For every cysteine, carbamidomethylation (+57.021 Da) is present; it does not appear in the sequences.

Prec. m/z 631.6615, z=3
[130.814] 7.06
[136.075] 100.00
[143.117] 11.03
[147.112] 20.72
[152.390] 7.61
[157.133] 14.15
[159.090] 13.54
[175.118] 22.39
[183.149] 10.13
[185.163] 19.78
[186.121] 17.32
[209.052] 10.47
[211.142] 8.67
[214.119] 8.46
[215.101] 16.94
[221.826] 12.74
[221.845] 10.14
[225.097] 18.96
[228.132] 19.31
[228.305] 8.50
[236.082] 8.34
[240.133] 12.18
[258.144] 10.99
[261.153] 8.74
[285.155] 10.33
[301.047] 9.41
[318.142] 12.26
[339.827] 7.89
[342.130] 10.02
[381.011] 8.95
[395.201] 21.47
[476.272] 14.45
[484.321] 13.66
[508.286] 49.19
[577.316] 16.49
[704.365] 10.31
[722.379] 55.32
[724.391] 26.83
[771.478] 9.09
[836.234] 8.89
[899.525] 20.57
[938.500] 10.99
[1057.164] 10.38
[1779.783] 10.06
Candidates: {"HSGLIVDYANVFTSLEK": 0.99}
Chemical formula: C86H133N21O27
Calculated mass: 1891.9680 Da
Precursor mass error: -2.8 ppm
Matched intensity: 54%
Cleavages seen: 8 of 16
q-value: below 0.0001
Protein: Type I restriction enzyme endonuclease subunit (NITMOv2_1464, A0A0K2GA96)
Species: Nitrospira moscoviensis
Order taken from the database: H1-S2, G3-L4, V6-D7, Y8-V11, S14-E16
Annotated peaks: y1 at 147.112, y4 at 476.272, y5 at 577.316, y6 at 724.391, b2 at 225.097, b4 at 395.201, b5 at 508.286, b7 at 722.379, y2-H2O at 258.144, b7-H2O at 704.365, int. NV-CO at 186.121, int. NV at 214.119, int. VD at 215.101, int. ANV at 285.155, imm(Y) at 136.075

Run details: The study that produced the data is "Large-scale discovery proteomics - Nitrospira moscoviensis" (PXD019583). Sampled organism(s): Nitrospira moscoviensis. The protease used was trypsin. Mass spectrometer used: Q Exactive.